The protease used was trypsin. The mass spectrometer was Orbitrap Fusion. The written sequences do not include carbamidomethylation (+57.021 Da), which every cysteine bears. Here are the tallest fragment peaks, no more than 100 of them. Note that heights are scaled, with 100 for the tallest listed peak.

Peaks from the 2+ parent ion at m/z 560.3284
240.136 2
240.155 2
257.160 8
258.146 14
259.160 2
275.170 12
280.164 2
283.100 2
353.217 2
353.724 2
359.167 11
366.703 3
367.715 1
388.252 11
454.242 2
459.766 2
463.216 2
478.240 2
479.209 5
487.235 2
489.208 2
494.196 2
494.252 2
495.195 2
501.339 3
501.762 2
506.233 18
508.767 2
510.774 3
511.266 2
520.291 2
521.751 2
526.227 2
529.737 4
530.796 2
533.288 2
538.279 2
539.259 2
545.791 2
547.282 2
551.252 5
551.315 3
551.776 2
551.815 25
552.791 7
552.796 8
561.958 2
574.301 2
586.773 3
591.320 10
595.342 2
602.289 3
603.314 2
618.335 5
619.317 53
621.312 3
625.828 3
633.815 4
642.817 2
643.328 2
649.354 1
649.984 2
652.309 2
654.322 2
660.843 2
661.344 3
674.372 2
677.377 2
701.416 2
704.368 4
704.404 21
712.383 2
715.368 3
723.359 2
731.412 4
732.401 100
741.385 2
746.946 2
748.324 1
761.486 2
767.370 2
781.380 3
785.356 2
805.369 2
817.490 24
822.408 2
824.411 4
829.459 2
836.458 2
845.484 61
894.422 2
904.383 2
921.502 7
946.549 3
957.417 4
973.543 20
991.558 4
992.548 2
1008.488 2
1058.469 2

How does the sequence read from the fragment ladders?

The 2+ precursor at m/z 560.3284 corresponds to a neutral mass of 1118.642 Da.

y ladder from the C-terminus, baseline water + proton = 19.018:
y2 275.170: +256.152 = a gap (could be K + Q, in either order)
y3 388.252: +113.082 = L/I
y4 501.339: +113.087 = L/I
y6 761.486: +260.147 = a gap (could be F + L/I, in either order)
What remains between the final y ion and the whole peptide (MH+)? 358.16 = unidentified residues

b ladder, starting at 1.007 for a proton, read from the N-terminus:
b(n) 359.167: +358.160 = unidentified residues
b(n) 506.233: +147.066 = F
b(n) 619.317: +113.084 = L/I
b(n) 732.401: +113.084 = L/I
b(n) 845.484: +113.083 = L/I
b(n) 973.543: +128.059 = Q
Gap from the last b ion to MH+ - H2O: 128.10 = K

That gives {358.160}FLLLQK; these steps do not settle the rest. Leu and Ile weigh the same, so both are written L.

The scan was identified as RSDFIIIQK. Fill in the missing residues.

Gap 358.160 -> RSD (358.160)
Total: 1118.645 Da calculated, 1118.642 Da from the precursor.

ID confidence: 0.99
Explained peaks: 275.170 (y2), 388.252 (y3), 501.339 (y4), 761.486 (y6), 359.167 (b3), 506.233 (b4), 619.317 (b5), 732.401 (b6), 366.703 (b6(2+)), 845.484 (b7), 973.543 (b8), 257.160 (y2-18), 258.146 (y2-17), 489.208 (b4-17), 602.289 (b5-17), 715.368 (b6-17), 478.240 (a4), 591.320 (a5), 704.404 (a6), 817.490 (a7), 551.815 (precursor-17(2+)), 463.216 (internal SDFI)